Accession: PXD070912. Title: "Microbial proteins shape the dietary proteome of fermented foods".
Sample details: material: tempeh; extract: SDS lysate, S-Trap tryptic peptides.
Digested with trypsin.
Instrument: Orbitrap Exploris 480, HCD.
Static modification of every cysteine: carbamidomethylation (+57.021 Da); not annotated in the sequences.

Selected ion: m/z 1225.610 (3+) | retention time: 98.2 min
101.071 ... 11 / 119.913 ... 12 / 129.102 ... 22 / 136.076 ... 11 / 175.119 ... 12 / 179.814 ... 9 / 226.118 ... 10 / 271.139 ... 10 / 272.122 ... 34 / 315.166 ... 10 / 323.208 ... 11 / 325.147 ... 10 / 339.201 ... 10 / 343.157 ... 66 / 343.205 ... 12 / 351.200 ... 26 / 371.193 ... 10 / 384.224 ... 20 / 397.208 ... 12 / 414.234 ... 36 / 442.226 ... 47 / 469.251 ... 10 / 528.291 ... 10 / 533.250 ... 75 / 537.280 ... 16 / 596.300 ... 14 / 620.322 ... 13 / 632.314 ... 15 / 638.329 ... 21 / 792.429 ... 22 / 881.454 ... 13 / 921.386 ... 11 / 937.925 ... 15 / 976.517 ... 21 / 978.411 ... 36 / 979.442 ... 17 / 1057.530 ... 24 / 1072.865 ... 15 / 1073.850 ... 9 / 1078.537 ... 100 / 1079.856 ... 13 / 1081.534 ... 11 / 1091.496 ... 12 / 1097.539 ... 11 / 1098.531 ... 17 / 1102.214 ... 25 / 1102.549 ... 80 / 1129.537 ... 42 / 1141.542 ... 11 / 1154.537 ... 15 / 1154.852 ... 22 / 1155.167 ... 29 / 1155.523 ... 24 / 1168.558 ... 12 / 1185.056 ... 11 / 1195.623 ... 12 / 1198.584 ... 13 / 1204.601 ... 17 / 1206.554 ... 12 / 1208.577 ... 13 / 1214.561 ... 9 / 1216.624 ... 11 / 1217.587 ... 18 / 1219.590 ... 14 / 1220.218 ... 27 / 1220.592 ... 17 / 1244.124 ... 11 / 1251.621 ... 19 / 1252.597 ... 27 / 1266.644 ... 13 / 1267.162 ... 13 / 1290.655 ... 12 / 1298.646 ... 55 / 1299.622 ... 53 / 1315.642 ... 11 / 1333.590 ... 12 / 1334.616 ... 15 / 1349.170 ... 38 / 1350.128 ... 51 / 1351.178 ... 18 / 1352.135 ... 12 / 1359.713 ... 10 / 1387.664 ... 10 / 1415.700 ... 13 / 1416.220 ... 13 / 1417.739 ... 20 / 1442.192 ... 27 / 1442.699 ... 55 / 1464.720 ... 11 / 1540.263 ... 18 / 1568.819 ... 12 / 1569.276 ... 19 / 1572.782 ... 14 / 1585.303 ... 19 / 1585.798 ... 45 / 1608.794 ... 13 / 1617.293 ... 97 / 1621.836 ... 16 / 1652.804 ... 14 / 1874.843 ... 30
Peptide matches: {"VN[Deamidated]GVAPGPVWTPIQPASKPAEMIQNLGCEVPM[Oxidation]NR": 0.80, "VN[Deamidated]GVAPGPVWTPIQPASKPAEMIQNLGCEVP[Oxidation]MNR": 0.05, "something unlisted": 0.15}
Labelled peaks (best match):
m/z 101.071: imm Q
m/z 175.119: y1
m/z 226.118: internal APG
m/z 272.122: b3
m/z 339.201: internal PIQ
m/z 343.157: internal N[Deamidated]GVA
m/z 351.200: internal PGPV
m/z 371.193: b4
m/z 384.224: internal PASK
m/z 414.234: a5
m/z 442.226: b5
m/z 469.251: y4-CH4SO
m/z 533.250: y4
m/z 537.280: internal PGPVW
m/z 596.300: b7
m/z 632.314: y5
m/z 638.329: internal PGPVWT
m/z 792.429: b9
m/z 921.386: y7
m/z 937.925: y16^2
m/z 976.517: b20-NH3^2
m/z 978.411: y8
m/z 1091.496: y9
m/z 1097.539: y20-CH4SO^2
m/z 1129.537: y20^2
m/z 1141.542: y10-CH4SO
m/z 1185.056: y21-NH3^2
m/z 1219.590: p-H2O^3
m/z 1298.646: y23^2
m/z 1333.590: y11
m/z 1349.170: y24^2
m/z 1417.739: b14
m/z 1442.192: y25^2
m/z 1442.699: y25^2+i
m/z 1540.263: y27^2
m/z 1568.819: b16-NH3
m/z 1608.794: y29-NH3^2
m/z 1617.293: y29^2
m/z 1652.804: y30^2
m/z 1874.843: y16